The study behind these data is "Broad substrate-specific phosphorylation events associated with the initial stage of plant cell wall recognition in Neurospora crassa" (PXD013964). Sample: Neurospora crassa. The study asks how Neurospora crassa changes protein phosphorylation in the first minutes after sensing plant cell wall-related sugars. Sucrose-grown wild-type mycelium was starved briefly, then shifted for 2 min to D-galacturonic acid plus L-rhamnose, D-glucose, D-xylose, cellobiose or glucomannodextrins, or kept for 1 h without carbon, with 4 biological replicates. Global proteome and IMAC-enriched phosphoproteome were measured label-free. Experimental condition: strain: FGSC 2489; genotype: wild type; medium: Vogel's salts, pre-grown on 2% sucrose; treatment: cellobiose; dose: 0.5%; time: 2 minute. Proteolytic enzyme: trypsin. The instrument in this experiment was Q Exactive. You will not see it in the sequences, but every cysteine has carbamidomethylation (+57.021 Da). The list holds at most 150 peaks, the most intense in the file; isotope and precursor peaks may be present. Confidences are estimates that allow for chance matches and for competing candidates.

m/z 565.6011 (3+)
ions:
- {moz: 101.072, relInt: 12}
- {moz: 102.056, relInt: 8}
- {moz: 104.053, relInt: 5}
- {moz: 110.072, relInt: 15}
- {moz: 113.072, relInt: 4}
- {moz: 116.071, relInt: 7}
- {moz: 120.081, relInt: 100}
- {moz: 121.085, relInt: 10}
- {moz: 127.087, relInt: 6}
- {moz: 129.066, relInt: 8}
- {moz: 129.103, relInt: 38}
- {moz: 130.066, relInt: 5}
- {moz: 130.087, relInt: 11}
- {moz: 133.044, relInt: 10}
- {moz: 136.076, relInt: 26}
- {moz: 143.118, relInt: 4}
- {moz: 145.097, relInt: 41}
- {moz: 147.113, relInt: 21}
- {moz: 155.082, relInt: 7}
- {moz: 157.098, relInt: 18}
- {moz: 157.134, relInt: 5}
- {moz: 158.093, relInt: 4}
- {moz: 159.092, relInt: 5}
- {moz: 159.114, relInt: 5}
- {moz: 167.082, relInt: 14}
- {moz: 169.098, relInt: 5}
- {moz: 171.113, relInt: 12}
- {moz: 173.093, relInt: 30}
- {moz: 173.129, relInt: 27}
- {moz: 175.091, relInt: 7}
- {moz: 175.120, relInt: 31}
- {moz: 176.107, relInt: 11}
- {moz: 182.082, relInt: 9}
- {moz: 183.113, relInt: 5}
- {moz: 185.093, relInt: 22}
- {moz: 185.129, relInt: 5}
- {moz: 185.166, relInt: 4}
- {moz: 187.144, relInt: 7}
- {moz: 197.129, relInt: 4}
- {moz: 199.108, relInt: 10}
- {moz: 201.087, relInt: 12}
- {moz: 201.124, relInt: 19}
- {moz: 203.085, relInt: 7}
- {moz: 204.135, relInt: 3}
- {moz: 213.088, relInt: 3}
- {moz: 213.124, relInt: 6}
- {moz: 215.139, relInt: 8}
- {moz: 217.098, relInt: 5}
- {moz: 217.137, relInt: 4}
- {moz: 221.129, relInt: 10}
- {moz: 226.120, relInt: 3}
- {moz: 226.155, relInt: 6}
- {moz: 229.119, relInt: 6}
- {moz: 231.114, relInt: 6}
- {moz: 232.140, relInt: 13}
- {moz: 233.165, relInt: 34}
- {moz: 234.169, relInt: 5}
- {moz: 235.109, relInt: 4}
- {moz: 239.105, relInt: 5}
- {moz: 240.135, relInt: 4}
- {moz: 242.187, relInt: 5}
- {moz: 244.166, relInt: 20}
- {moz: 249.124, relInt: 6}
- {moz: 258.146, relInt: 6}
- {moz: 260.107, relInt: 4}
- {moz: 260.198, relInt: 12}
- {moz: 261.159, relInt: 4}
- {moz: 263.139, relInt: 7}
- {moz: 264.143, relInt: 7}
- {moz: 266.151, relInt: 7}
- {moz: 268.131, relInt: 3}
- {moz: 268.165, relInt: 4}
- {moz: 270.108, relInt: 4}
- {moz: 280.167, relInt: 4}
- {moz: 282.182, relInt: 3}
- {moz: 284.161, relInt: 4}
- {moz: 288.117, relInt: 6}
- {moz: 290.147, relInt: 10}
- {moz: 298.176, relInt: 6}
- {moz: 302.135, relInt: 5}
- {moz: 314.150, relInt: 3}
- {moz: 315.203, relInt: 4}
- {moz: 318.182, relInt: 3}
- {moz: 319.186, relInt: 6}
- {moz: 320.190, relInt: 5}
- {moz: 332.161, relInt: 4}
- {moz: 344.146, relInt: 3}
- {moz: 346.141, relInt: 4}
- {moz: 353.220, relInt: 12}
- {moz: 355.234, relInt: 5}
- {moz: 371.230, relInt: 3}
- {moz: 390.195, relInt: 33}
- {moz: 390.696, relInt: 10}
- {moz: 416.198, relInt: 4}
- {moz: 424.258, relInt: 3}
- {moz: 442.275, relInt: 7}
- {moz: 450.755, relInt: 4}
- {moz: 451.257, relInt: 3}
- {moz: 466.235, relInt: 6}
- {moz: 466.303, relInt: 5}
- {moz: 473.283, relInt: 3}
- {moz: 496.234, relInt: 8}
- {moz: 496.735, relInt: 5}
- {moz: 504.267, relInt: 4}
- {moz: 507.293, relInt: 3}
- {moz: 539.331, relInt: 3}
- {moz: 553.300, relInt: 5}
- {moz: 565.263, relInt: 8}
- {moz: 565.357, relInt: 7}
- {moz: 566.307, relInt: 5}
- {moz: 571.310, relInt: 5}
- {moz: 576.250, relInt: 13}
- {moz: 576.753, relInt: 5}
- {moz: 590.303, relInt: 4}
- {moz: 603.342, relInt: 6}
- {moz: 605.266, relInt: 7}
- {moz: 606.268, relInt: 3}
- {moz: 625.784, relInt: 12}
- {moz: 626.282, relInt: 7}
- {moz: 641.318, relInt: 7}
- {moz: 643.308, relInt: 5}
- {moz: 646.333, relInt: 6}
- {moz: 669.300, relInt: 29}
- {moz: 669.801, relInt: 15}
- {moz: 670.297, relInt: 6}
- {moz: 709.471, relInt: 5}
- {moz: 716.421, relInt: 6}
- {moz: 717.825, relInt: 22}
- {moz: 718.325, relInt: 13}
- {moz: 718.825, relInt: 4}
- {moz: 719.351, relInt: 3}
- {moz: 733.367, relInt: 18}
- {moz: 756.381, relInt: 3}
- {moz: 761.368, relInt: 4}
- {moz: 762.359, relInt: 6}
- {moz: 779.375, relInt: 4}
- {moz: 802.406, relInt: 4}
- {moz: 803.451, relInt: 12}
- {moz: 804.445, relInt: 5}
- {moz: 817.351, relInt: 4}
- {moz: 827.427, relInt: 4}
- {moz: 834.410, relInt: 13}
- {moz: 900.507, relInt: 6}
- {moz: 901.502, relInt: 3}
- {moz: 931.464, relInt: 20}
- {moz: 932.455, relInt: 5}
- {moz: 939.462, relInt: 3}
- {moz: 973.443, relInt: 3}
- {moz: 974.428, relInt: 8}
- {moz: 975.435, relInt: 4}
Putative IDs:
- FLPSVCPDFGREDR (prob. 0.99)
Formula: C74H111N21O23S; Theoretical neutral mass: 1693.7882 Da; Precursor error: -4.0 ppm; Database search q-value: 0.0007; Protein's organism: Neurospora crassa; Precursor neutral mass: 1693.781 Da
Matched peaks: 120.08 = immonium F, 233.17 = a(2), 390.20 = y(6)²⁺, 175.12 = y(1), 669.30 = y(11)²⁺, 717.83 = y(12)²⁺, 669.80 = y(11)²⁺+i, 576.25 = y(9)²⁺, 718.33 = y(12)²⁺+i, 625.78 = y(10)²⁺, 133.04 = immonium C(cam), 290.15 = y(2), 390.70 = y(6)²⁺+i, 121.09 = immonium F+i, 496.23 = y(8)²⁺, 974.43 = y(8)-NH3, 102.06 = immonium E, 626.28 = y(10)²⁺+i, 266.15 = int(PSV-H2O), 762.36 = y(6)-NH3, 298.18 = int(LPS), 670.30 = y(11)²⁺+2i, 496.74 = y(8)²⁺+i, 576.75 = y(9)²⁺+i, 234.17 = a(2)+i, 284.16 = int(PSV), 280.17 = int(LPS-H2O), 158.09 = y(1)-NH3, 261.16 = b(2), 761.37 = y(6)-H2O, 718.83 = y(12)²⁺+2i, 779.38 = y(6), 975.44 = y(8)-NH3+i, 973.44 = y(8)-H2O